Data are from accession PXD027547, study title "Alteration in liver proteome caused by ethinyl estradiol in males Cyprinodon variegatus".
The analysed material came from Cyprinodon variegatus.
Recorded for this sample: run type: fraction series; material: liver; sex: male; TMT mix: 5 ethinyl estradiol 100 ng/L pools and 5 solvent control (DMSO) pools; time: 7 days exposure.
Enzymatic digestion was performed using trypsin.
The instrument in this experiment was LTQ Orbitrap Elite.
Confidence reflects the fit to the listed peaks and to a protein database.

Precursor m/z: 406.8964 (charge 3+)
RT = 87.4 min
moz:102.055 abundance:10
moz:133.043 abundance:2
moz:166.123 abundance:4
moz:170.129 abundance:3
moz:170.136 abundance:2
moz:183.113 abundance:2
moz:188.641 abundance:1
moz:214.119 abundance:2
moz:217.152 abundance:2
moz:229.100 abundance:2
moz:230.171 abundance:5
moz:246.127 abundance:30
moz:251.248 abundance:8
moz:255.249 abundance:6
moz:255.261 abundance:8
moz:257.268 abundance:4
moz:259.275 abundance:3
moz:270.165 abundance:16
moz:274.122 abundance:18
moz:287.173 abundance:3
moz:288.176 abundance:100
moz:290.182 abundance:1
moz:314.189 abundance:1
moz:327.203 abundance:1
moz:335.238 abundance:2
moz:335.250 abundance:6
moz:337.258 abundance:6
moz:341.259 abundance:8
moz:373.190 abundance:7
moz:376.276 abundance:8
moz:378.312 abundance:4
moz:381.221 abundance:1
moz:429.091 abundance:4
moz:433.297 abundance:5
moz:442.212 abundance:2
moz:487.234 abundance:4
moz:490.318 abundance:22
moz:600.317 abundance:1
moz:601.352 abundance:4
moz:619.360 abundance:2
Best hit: C(cam)IVNLEGGK(tmt)
Chance of being right: 99%
Runners-up: none in contention
Mods: carbamidomethylation on C1 and a TMT 6/10/11-plex tag on K9 | Protein match: Fatty acid-binding protein, liver-type (A0A3Q2GN34) | Species: Cyprinodon variegatus | Observed mass: 1217.667 Da | Order taken from the database: C1-I2
Fragment annotation: 102.055 E immonium; 133.043 a1; 188.641 y1^2+; 217.152 y2^2+; 230.171 intact tag; 246.127 a2; 274.122 b2; 327.203 internal-IVN; 373.190 b3; 376.276 y1; 433.297 y2; 487.234 b4; 490.318 y3; 600.317 b5; 601.352 y4-H2O; 619.360 y4